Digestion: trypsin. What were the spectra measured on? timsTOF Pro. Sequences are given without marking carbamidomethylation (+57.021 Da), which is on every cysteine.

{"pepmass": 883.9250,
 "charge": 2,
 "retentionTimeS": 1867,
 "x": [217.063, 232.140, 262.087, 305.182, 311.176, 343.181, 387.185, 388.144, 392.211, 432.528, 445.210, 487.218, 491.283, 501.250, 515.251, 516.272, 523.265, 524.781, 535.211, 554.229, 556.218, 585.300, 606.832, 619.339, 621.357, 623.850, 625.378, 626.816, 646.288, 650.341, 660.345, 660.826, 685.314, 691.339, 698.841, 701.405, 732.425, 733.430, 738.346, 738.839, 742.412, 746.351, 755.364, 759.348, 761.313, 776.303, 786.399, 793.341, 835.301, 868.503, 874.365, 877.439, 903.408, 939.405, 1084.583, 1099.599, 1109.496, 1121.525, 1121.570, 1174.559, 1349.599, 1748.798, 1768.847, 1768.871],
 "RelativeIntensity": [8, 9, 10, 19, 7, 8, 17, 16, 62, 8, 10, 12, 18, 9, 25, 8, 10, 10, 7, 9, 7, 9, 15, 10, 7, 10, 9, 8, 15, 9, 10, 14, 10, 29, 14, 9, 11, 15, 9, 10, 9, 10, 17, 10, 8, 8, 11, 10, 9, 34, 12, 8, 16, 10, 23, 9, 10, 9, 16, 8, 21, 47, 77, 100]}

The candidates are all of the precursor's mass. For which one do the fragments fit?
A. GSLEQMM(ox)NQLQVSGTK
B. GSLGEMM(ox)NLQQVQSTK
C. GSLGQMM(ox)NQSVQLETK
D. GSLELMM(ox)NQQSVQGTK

A, i.e. GSLEQMM(ox)NQLQVSGTK.

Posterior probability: 0.99
Assignments:
y3 305.182
b4 387.185
y4 392.211
y5 491.283
b5 515.251
y6 619.339
y11^2 626.816
b6 646.288
y7 732.425
y13-18^2 746.351
y13^2 755.364
b7-17 776.303
y10 1121.570